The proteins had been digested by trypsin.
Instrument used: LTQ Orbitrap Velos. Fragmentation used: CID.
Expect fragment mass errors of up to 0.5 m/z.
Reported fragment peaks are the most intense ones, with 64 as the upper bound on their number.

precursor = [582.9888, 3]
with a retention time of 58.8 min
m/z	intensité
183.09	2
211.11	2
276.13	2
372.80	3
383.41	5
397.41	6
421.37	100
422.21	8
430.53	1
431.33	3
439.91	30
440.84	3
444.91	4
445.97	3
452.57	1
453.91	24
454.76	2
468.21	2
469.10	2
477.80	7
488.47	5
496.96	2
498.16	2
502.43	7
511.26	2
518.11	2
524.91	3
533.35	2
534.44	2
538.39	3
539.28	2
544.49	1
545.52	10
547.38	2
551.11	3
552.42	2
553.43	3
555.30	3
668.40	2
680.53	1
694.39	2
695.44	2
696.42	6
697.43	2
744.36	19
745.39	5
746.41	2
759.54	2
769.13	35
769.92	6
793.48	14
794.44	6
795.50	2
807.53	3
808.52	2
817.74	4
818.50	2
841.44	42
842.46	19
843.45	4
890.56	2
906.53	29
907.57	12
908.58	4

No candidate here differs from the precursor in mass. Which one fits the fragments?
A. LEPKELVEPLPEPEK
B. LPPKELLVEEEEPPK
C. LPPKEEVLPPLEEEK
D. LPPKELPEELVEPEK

LPPKEEVLPPLEEEK, choice C.

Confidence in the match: very high, 99%
Ion assignments: y2+ 276.13, y4+ 534.44, y6+ 744.36, y7+ 841.44, y7++ 421.37, y8++ 477.80, y13++ 769.13, y14++ 817.74, y14+++ 545.52, b6+ 694.39, b7+ 793.48, b7++ 397.41, b8+ 906.53, b8++ 453.91, b9++ 502.43, y6+ M+1 745.39, b7+ M+1 794.44, y7+ M+1 842.46, b8+ M+1 907.57